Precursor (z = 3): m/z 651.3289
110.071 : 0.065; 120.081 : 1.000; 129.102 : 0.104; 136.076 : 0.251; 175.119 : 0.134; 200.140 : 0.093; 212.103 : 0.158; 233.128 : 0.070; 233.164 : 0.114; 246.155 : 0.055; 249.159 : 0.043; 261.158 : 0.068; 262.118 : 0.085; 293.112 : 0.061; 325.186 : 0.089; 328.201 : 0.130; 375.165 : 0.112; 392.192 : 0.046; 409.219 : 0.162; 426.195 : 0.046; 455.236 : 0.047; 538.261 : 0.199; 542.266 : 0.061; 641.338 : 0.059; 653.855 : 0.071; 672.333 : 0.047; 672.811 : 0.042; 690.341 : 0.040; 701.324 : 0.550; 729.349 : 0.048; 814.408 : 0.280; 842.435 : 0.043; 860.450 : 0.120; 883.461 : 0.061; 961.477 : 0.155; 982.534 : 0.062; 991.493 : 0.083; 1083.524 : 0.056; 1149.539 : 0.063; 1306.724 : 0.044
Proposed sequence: EAKDVFLGMFLYEYAR (0.99)
Chemical formula: C92H134N20O25S
Calculated monoisotopic mass: 1950.9550 Da
Bonds covered: 10 of 15
From protein: Albumin (ALB, P02768)
Position in protein: 345-360
Residues the ladder does not order: E1-F6
Explained peaks:
m/z 120.081: F immonium
m/z 136.076: Y immonium
m/z 175.119: y(1)
m/z 200.140: int. AK
m/z 233.164: int. FL-CO
m/z 246.155: y(2)
m/z 261.158: int. FL
m/z 293.112: int. YE
m/z 392.192: y(3)-NH3
m/z 409.219: y(3)
m/z 426.195: b(4)-H2O
m/z 538.261: y(4)
m/z 672.333: b(6)-H2O
m/z 690.341: b(6)
m/z 701.324: y(5)
m/z 814.408: y(6)
m/z 842.435: b(8)-H2O
m/z 860.450: b(8)
m/z 961.477: y(7)
m/z 991.493: b(9)
m/z 1149.539: y(9)

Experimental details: The origin of the sample is Homo sapiens. The study characterises the normal human urinary proteome and endogenous peptidome as a reference for biomarker discovery. Urine from six healthy individuals was separated by ultrafiltration into a protein fraction and an endogenous peptide fraction, which were each fractionated and analysed by LC-MS/MS in duplicate injections. Experimental condition: material: urine; clinical group: healthy; extract: protein fraction (ultrafiltration retentate, digested); fraction: fraction 7-9; method: LC-MS/MS, Q Exactive. The fragments were produced by HCD.